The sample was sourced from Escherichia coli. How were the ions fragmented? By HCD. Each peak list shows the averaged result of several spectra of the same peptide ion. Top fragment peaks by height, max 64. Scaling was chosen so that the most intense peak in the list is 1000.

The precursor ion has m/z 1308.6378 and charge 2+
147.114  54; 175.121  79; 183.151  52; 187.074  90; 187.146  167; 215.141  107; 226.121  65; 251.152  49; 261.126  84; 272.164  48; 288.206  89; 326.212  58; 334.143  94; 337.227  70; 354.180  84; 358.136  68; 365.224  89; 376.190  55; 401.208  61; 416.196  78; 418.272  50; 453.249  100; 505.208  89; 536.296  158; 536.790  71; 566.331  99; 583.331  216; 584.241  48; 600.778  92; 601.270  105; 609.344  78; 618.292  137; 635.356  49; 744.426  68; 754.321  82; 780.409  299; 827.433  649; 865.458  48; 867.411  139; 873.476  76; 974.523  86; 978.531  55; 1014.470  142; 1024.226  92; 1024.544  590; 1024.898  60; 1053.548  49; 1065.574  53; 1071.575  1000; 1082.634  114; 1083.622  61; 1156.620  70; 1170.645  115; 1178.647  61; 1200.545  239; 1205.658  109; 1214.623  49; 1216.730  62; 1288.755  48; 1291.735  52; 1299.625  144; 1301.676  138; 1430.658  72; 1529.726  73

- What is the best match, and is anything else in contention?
  LHNMEELFGEVM(+15.99)VPTEEVVEIR
Est. probability: 99%
Other contenders: none in contention

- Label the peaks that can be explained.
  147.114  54 none; 175.121  79 y1; 183.151  52 none; 187.074  90 none; 187.146  167 none; 215.141  107 none; 226.121  65 none; 251.152  49 b2; 261.126  84 none; 272.164  48 none; 288.206  89 y2; 326.212  58 none; 334.143  94 internal FGE; 337.227  70 none; 354.180  84 none; 358.136  68 none; 365.224  89 none; 376.190  55 none; 401.208  61 none; 416.196  78 none; 418.272  50 none; 453.249  100 none; 505.208  89 none; 536.296  158 none; 536.790  71 none; 566.331  99 none; 583.331  216 none; 584.241  48 none; 600.778  92 none; 601.270  105 none; 609.344  78 none; 618.292  137 none; 635.356  49 none; 744.426  68 y6; 754.321  82 b6; 780.409  299 none; 827.433  649 none; 865.458  48 none; 867.411  139 b7; 873.476  76 y7; 974.523  86 y8; 978.531  55 none; 1014.470  142 b8; 1024.226  92 none; 1024.544  590 none; 1024.898  60 none; 1053.548  49 none; 1065.574  53 none; 1071.575  1000 y9; 1082.634  114 none; 1083.622  61 none; 1156.620  70 none; 1170.645  115 y10; 1178.647  61 none; 1200.545  239 b10; 1205.658  109 none; 1214.623  49 none; 1216.730  62 none; 1288.755  48 none; 1291.735  52 none; 1299.625  144 b11; 1301.676  138 none; 1430.658  72 none; 1529.726  73 none

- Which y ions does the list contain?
  y1, y2, y6, y7, y8, y9 and y10.

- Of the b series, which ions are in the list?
  b2, b6, b7, b8, b10 and b11.

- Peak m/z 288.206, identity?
  m/z 288.206: y2, the last 2 residues (IR), charge 1+.

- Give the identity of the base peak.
  Peak at m/z 1071.575, assigned y9: the last 9 residues (PTEEVVEIR), charge 1+.